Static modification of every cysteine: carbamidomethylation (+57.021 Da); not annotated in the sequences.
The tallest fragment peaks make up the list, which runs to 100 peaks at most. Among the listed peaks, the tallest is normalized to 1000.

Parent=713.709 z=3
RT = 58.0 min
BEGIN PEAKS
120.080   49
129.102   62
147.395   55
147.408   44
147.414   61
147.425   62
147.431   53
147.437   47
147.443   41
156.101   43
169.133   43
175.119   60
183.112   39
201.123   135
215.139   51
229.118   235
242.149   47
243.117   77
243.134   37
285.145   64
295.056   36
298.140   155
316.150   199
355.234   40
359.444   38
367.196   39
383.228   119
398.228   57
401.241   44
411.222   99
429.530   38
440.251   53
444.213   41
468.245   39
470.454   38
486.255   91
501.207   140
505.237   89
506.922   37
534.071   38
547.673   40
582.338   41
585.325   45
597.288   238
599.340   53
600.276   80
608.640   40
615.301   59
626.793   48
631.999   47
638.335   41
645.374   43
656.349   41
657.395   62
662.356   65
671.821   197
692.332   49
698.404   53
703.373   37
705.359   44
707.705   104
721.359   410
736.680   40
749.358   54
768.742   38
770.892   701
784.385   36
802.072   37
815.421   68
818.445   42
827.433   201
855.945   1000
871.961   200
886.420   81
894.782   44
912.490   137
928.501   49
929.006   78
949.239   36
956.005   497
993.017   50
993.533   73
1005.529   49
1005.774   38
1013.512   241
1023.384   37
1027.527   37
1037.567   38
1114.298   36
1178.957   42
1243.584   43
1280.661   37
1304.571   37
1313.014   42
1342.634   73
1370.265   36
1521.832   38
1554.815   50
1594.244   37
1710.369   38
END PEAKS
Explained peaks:
y1 +R: 175.12
y5: 505.24
y7 +MI: 749.36
y8 +H: 886.42
y11 +DEL: 1243.58
y12 +V: 1342.63
y12²⁺: 671.82
y13²⁺ +V: 721.36
y14²⁺ +V: 770.89
y15²⁺ +L: 827.43
y16²⁺ +G: 855.95
y17²⁺ +L: 912.49
y18²⁺ +S: 956.01
y19²⁺ +D: 1013.51
b2 +ID: 229.12
b3 +S: 316.15
b5 +LG: 486.26
b6 +L: 599.34
b7 +V: 698.40
b3-H2O: 298.14
b4-H2O: 411.22
b5-H2O: 468.25
a2: 201.12
p-H2O³⁺: 707.71
EL-CO internal: 215.14
EL internal: 243.13
Leading candidate: IDSLGLVVVDELHMIGEGSR
Certainty: confident, 99%
PTMs: none | Formula: C92H155N25O31S | Theoretical neutral mass: 2138.1042 Da | Share of listed intensity explained: 56% | Cleavages seen: 13 of 19 | Order taken from the database: D10-L12, M14-I15, G16-S19

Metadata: Fragmentation used: HCD. Sample: chemically synthesised peptides.